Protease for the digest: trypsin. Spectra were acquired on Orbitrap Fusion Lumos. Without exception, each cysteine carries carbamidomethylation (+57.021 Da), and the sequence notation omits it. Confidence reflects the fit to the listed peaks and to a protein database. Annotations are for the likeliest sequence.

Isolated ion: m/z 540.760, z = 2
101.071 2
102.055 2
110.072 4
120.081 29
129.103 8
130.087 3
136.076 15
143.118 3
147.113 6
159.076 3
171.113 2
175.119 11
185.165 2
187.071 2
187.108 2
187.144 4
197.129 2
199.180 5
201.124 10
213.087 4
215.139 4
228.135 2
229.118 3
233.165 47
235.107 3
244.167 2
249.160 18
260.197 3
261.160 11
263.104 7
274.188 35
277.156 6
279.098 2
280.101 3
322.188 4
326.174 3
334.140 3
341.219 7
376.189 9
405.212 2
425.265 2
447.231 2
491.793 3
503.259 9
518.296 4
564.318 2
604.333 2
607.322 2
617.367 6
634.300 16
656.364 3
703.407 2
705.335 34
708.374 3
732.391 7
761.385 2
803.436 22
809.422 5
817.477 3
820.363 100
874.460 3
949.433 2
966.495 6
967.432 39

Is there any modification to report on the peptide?
Negative.

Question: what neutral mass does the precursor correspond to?
Taking the proton mass 1.00728 off the m/z and then multiplying by 2 gives 1079.505 Da.

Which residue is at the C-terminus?
R (arginine).

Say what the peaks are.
{"imm(F)": 120.08, "int. DA-CO": 159.08, "y1": 175.12, "int. DA": 187.07, "a2": 233.17, "int. FD-CO": 235.11, "b2": 261.16, "int. FD": 263.10, "y2": 274.19, "int. FDA": 334.14, "b3": 376.19, "y4": 503.26, "y5": 634.30, "y6": 705.34, "y7": 820.36, "y8": 967.43}

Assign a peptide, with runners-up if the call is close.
{"IFDAMNDVR": 0.99}

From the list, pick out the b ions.
b2 and b3.

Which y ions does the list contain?
y1, y2, y4, y5, y6, y7 and y8.

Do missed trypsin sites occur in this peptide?
No missed cleavages.